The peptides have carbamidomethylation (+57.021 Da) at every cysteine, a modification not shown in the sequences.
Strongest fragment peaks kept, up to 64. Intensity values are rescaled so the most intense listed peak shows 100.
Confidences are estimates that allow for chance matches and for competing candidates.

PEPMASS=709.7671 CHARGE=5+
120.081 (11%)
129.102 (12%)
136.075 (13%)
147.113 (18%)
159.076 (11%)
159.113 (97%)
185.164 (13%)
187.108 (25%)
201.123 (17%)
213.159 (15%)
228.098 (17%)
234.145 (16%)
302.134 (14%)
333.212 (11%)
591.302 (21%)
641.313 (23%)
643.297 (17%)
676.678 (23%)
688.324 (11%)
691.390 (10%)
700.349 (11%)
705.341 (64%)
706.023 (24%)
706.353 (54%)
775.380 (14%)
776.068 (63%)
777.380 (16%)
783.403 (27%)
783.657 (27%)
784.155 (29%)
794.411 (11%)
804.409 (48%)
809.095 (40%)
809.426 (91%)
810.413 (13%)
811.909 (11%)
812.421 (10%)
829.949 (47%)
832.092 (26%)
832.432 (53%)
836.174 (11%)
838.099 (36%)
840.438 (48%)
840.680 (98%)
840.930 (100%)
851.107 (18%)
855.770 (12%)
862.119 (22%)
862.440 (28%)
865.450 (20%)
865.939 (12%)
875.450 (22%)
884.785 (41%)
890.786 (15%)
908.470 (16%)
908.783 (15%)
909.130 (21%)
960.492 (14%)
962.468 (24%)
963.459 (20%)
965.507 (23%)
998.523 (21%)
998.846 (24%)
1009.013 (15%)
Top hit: SVDIHDSIQPRSVDNRPQAPLVSASAVNEEVSK (confidence 0.90)
Calculated mass: 3543.7918 Da
Precursor error: +2.1 ppm
Share of listed intensity explained: 42%
Protein match: Brefeldin A-inhibited guanine nucleotide-exchange protein 1 (ARFGEF1, Q9Y6D6)
Protein positions: 1569-1601
Species: Homo sapiens
Residues whose order the peaks leave open: S1-V2, I4-D14, N15-A19, P20-L21
Fragment ions:
- y1+, 147.113
- y2+, 234.145
- y3+, 333.212
- y5+, 591.302
- y6+, 705.341
- y7+, 804.409
- y8+, 875.450
- y9+, 962.468
- y19++, 998.523
- b2+, 187.108
- b3+, 302.134
- b14++, 775.380
- b19+++, 706.023
- b21+++, 776.068
- b22+++, 809.095
- b23+++, 838.099
- b25+++, 890.786
- y1-H2O+, 129.102
- a2+, 159.113
- p-NH3^5, 706.353
- b22+++ iso1, 809.426

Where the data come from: Sample species: Homo sapiens. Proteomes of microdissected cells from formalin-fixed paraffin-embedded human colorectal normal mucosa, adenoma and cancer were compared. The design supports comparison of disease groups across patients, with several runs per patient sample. FFPE tissue microdissection, protein extraction, digestion, LC-MS/MS on Q Exactive; total protein approach quantification. Recorded for this sample: material: colorectal tissue, microdissected cells (FFPE); clinical group: adenoma. Proteins were cut into peptides with trypsin. Fragmentation: HCD.